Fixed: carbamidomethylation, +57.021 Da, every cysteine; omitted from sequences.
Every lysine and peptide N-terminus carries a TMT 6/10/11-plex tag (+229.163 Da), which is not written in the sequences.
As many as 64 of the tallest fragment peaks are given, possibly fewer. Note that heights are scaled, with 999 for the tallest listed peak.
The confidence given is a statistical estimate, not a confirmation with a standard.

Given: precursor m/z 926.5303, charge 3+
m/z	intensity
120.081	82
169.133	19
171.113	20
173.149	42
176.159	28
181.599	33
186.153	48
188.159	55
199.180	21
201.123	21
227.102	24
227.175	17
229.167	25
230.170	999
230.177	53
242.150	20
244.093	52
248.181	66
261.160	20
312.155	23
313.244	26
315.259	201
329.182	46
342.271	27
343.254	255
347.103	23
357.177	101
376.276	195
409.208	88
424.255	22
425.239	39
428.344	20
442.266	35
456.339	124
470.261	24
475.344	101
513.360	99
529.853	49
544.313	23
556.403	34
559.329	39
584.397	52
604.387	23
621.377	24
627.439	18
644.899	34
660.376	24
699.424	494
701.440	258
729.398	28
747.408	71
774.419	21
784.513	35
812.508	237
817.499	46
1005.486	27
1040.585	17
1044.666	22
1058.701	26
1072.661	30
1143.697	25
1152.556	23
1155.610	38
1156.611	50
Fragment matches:
376.28: y1
475.34: y2
604.39: y3
701.44: y4
1058.70: y5
529.85: y5^2
644.90: y7^2
343.25: b1
456.34: b2
513.36: b3
584.40: b4
699.42: b5
812.51: b6
1072.66: b8
1143.70: b9
315.26: a1
428.34: a2
556.40: a4
784.51: a6
1044.67: a8
171.11: internal LG
199.18: internal LI-CO
227.10: internal PE
227.18: internal LI
242.15: internal LGA
244.09: internal GAD
261.16: internal IF
347.10: internal CGE
357.18: internal LGAD
120.08: imm. F
230.17: intact tag
Peptide call: ILGADLIFACGETEKPEVK (confidence 0.99)
Modifications: only the fixed ones; Formula: C117[13C]12H212N25[15N]3O36S; Calculated mass: 2776.5653 Da; Precursor error: +1.3 ppm; Backbone bonds with an ion: 14 of 18; From protein: Microtubule-actin cross-linking factor 1 (Macf1, D3ZHV2); Protein positions: 4108-4126; Observed mass: 2776.569 Da

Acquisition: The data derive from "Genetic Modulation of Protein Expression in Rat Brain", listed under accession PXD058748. The sample analysed here came from Rattus norvegicus. Experimental condition: material: whole brain. For digestion, trypsin was used. Mass spectrometer: Orbitrap Fusion. Fragmentation method: HCD.